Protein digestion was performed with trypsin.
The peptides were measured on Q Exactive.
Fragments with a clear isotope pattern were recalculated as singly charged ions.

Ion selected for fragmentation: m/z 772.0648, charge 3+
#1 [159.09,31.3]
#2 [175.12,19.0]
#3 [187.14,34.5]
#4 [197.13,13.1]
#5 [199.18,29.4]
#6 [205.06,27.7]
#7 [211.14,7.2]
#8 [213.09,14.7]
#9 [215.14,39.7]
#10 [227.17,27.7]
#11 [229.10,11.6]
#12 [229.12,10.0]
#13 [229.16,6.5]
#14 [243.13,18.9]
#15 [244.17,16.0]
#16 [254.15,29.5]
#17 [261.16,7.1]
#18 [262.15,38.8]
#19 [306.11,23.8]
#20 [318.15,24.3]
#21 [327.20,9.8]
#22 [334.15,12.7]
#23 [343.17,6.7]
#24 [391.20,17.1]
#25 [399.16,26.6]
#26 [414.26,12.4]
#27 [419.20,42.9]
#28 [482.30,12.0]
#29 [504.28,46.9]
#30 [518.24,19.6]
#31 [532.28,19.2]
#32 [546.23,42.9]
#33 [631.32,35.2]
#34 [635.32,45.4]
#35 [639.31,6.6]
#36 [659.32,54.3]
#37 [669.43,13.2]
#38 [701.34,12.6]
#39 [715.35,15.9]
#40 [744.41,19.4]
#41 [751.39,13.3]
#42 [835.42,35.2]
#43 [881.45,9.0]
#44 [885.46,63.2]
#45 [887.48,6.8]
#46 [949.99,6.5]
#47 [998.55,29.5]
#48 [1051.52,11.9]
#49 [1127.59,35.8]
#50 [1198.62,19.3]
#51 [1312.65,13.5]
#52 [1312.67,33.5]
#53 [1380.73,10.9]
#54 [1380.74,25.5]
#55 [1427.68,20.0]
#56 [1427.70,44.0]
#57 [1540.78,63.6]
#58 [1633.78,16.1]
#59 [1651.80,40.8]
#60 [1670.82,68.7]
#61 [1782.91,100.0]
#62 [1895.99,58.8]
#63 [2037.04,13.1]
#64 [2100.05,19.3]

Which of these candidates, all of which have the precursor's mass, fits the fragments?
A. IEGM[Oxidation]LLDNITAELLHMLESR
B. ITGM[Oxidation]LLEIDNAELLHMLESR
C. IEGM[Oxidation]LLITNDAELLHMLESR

It's B: ITGM[Oxidation]LLEIDNAELLHMLESR.

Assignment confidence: high
Peaks accounted for: 175.12 [y1] | 262.15 [y2] | 391.20 [y3] | 504.28 [y4] | 635.32 [y5] | 885.46 [y7] | 998.55 [y8] | 1127.59 [y9] | 1198.62 [y10] | 1312.67 [y11] | 1427.70 [y12] | 1540.78 [y13] | 835.42 [y14(2+)] | 1782.91 [y15] | 1895.99 [y16] | 2100.05 [y18] | 215.14 [b2] | 419.20 [b4] | 532.28 [b5] | 1651.80 [y14-H2O] | 197.13 [b2-H2O] | 254.15 [b3-H2O] | 187.14 [a2] | 244.17 [a3] | 199.18 [internal LL-CO] | 205.06 [internal GM[Oxidation]] | 227.17 [internal LL] | 229.12 [internal ID] | 243.13 [internal LE] | 306.11 [internal TGM[Oxidation]] | 318.15 [internal GM[Oxidation]L]